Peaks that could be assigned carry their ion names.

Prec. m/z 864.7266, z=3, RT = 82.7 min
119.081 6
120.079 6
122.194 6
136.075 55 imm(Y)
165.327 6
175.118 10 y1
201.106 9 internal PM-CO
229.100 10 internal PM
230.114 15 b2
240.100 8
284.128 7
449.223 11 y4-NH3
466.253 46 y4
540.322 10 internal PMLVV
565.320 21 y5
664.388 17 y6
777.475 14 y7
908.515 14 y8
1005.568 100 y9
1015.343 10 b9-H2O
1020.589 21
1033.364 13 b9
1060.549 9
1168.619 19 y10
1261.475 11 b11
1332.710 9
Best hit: TQEDEDEADVEYYPMLVVPGHR
Confidence: 99%
Mods: none
Error: +3.6 ppm
Bond coverage: 11 of 21
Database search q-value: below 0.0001
Taxon: Toxoplasma gondii
Observed mass: 2591.158 Da

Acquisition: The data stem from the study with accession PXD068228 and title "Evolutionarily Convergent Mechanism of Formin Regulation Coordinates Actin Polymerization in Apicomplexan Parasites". The biological source of the sample is Toxoplasma gondii ME49. The digestion used trypsin. The instrument in this experiment was Orbitrap Eclipse.